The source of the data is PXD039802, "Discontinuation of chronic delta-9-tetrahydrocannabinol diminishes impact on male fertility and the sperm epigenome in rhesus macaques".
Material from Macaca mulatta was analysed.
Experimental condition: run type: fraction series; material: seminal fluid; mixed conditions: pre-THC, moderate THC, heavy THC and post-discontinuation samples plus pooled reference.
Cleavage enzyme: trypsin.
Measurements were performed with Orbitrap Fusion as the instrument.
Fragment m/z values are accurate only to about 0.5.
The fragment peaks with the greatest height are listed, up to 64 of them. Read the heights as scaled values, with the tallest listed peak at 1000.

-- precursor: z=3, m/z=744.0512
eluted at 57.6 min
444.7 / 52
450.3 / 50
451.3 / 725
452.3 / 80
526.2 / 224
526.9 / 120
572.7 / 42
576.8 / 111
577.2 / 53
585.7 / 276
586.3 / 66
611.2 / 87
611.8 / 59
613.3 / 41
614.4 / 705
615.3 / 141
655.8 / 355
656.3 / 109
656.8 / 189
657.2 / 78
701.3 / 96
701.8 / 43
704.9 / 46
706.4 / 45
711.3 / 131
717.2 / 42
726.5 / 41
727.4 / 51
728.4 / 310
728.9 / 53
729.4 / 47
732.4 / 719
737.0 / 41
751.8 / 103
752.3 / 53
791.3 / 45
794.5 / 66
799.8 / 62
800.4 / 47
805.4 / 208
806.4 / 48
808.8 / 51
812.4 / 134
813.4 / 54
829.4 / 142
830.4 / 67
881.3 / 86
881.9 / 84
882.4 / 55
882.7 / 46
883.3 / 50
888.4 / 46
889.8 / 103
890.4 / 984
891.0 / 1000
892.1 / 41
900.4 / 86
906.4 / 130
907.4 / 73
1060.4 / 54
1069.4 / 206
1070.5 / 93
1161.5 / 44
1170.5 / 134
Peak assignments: y1 451.3; y1 iso1 452.3; b7-H2O 2+ 526.2; b8-H2O 2+ 576.8; b8 2+ 585.7; y2 614.4; y2 iso1 615.3; b10 2+ 701.3; b4 706.4; y3-NH3 711.3; y3 728.4; b11 2+ 751.8; b12-H2O 2+ 799.8; b5 805.4; b5 iso1 806.4; b12 2+ 808.8; y4-NH3 812.4; y4-NH3 iso1 813.4; y4 829.4; y4 iso1 830.4; b13-H2O 2+ 881.3; b6-H2O 888.4; b13 2+ 890.4; y5 900.4; b6 906.4; b6 iso1 907.4; y6 1060.4; b7 1069.4; b7 iso1 1070.5; y7 1161.5; b8 1170.5
Sequences that fit:
#1 [TMTpro]-SGEQVTYTC[Carbamidomethyl]ATNYK[TMTpro]	secure
Mods: a TMTpro tag on the N-terminus, carbamidomethylation on C9 and a TMTpro tag on K14; Formula: C84[13C]14H154N20[15N]4O32S; Calculated monoisotopic mass: 2229.1233 Da; Error: +3.8 ppm; Bonds covered: 10 of 13; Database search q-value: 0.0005; Precursor neutral mass: 2229.132 Da